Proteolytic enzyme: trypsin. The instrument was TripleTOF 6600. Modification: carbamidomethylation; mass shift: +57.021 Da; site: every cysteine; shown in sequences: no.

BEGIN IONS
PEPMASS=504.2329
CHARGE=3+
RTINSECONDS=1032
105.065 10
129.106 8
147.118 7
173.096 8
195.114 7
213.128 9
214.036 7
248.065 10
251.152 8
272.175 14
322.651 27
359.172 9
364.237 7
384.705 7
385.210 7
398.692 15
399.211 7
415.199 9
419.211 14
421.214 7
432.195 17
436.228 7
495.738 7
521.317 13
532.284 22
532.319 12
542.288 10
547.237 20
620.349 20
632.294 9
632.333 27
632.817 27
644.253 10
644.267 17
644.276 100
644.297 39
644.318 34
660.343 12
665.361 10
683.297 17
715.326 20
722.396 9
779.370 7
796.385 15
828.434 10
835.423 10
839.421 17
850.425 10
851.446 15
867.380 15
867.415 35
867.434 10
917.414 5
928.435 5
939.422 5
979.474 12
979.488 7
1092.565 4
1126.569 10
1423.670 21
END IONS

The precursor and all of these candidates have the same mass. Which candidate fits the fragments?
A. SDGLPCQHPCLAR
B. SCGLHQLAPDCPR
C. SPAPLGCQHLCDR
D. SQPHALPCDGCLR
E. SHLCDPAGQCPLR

B, sequence SCGLHQLAPDCPR.

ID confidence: 0.99
Interpreted peaks: y5 = 644.276; b8 = 867.415; y5++ = 322.651; y11++ = 632.333; y12 = 1423.670; y4 = 547.237; y6 = 715.326; y3 = 432.195; a8 = 839.421; b6 = 683.297; b7 = 796.385; b7++ = 398.692; y2 = 272.175; b2 = 248.065; b7-NH3 = 779.370; y8-NH3 = 939.422